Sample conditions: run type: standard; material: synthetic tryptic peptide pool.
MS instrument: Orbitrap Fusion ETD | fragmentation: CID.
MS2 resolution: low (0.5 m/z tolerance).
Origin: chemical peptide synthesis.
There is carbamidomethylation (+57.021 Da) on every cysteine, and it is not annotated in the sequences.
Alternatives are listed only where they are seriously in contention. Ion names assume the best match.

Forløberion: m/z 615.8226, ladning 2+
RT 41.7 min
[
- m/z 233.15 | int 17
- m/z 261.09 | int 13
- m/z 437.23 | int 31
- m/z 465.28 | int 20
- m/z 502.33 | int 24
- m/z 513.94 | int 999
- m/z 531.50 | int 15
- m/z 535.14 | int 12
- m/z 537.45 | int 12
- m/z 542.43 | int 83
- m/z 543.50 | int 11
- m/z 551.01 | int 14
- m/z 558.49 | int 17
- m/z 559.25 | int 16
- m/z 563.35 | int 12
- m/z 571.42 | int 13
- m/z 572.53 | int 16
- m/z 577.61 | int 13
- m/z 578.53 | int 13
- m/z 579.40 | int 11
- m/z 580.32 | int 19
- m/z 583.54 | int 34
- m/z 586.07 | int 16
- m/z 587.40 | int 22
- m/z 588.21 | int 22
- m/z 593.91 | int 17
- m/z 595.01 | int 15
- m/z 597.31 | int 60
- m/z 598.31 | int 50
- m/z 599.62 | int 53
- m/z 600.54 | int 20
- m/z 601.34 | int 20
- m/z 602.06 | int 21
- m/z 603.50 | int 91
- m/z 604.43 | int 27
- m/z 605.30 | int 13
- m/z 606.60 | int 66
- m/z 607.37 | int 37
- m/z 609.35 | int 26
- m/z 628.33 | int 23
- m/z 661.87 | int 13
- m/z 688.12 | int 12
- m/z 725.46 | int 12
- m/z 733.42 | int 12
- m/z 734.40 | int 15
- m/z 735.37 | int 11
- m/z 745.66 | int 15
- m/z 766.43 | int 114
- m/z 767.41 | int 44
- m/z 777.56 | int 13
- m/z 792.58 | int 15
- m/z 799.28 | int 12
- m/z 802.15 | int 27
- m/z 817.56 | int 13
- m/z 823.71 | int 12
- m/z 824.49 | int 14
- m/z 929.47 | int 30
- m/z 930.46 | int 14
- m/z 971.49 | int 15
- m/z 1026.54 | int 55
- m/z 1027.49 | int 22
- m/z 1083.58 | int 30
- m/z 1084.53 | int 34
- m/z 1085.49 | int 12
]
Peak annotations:
ion	m/z
y(4)	502.33
y(5)	603.50
y(6)	766.43
y(7)	929.47
y(8)	1026.54
y(8)²⁺	513.94
y(9)	1083.58
y(9)²⁺	542.43
b(5)	628.33
b(9)	1084.53
a(4)	437.23
y(5) isotope	604.43
y(6) isotope	767.41
y(7) isotope	930.46
y(8) isotope	1027.49
b(9) isotope	1085.49
Candidates:
#1 FGPYYTEILK [almost certain, 99%]
Modified residues: none | Chemical formula: C61H87N11O16 | Mass error: -2.1 ppm | Explained intensity: 63% | Bonds covered: 7 of 9 | Peptide ends: one end was not made by the enzyme | Order taken from the database: E7-L9